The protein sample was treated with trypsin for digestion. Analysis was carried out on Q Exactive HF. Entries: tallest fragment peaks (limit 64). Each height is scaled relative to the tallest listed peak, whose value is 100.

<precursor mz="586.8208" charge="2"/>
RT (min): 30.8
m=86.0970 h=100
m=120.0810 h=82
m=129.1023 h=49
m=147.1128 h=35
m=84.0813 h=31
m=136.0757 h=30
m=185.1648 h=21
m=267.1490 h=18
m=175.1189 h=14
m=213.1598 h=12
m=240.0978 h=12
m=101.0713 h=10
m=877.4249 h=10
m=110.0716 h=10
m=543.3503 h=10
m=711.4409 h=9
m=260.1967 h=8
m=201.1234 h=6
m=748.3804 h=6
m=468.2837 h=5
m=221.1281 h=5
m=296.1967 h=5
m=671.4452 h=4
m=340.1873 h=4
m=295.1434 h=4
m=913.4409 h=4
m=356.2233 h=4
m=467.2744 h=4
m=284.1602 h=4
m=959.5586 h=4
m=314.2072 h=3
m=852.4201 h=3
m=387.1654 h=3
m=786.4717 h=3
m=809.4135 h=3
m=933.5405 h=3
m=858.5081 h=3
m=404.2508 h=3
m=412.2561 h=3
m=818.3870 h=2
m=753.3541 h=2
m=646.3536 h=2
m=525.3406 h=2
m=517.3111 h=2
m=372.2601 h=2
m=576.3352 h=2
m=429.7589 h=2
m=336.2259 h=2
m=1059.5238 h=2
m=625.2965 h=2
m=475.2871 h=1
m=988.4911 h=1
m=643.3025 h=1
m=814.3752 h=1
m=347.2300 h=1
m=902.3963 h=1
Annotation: 147.1128 y1 +K; 260.1967 y2 +L; 543.3503 y5 +PSV; 671.4452 y6 +K; 336.2259 y6++; 786.4717 y7 +D; 933.5405 y8 +F; 467.2744 y8++; 240.0978 b2 +(pyro)-QQ; 387.1654 b3 +F; 814.3752 b7; 913.4409 b8 +V; 129.1023 y1-H2O; 525.3406 y5-H2O; 185.1648 int(VL-CO); 213.1598 int(VL); 284.1602 int(PSV); 412.2561 int(KPSV); 84.0813 Imm-K-NH3; 86.0970 Imm-L/I; 101.0713 Imm-Q; 120.0810 Imm-F
Candidate sequences:
1) (pyro)-QQFDKPSVLK, 99%
Molecular formula: C54H85N13O16 | Monoisotopic mass: 1171.6237 Da | Order not fixed by the main ion series: Q1-Q2, P6-S7